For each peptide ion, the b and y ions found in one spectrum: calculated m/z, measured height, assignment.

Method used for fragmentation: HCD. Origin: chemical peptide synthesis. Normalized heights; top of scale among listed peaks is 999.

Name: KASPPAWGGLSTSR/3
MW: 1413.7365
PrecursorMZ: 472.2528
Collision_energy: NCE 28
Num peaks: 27
175.119 40 y1
200.139 30 b2
241.142 70 b5 2+
262.151 50 y2
282.161 50 y5 2+
287.171 50 b3
363.199 190 y3
369.700 50 b7 2+
384.224 140 b4
398.211 60 b8 2+
426.722 60 b9 2+
432.222 90 y8 2+
450.231 869 y4
481.277 20 b5
516.267 10 y10 2+
526.780 10 b11 2+
552.314 799 b6
563.315 150 y5
564.793 60 y11 2+
620.336 440 y6
677.358 999 y7
738.393 120 b7
795.415 50 b8
852.436 230 b9
863.437 100 y8
934.474 30 y9
965.520 30 b10

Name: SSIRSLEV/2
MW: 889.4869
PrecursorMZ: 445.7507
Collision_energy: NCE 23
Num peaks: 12
118.086 436 y1
175.071 127 b2
247.129 73 y2
322.690 36 b6 2+
387.211 236 b7 2+
402.235 36 y7 2+
444.257 54 b4
531.289 36 b5
644.373 509 b6
716.430 200 y6
773.415 999 b7
803.462 91 y7

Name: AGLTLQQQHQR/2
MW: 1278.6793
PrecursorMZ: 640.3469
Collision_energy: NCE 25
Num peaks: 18
175.119 180 y1
242.150 90 b3
303.178 370 y2
343.198 390 b4
440.236 410 y3
456.282 200 b5
469.252 290 y7 2+
519.776 789 y8 2+
568.295 390 y4
576.318 220 y9 2+
604.828 170 y10 2+
696.354 529 y5
824.412 999 y6
840.457 100 b8
937.496 490 y7
977.516 280 b9
1038.544 210 y8
1105.575 220 b10

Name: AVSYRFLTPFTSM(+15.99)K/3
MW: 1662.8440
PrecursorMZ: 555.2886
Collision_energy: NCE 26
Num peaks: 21
147.113 20 y1
171.113 250 b2
258.145 20 b3
294.148 20 y2
362.692 10 b6 2+
363.678 639 y6 2+
381.180 30 y3
414.202 70 y7 2+
419.235 20 b7 2+
469.758 60 b8 2+
482.228 90 y4
518.285 10 b9 2+
629.296 70 y5
703.860 50 y11 2+
724.378 40 b6
726.349 390 y6
747.376 999 y12 2+
796.911 30 y13 2+
827.397 50 y7
837.462 70 b7
938.509 140 b8

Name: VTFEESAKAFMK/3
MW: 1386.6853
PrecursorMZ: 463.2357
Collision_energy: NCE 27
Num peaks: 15
147.113 120 y1
201.123 230 b2
278.153 50 y2
391.715 20 y7 2+
425.222 40 y3
456.236 110 y8 2+
496.259 60 y4
520.758 210 y9 2+
594.292 999 y10 2+
624.354 40 y5
644.816 819 y11 2+
695.391 50 y6
782.423 140 y7
911.466 210 y8
1040.508 170 y9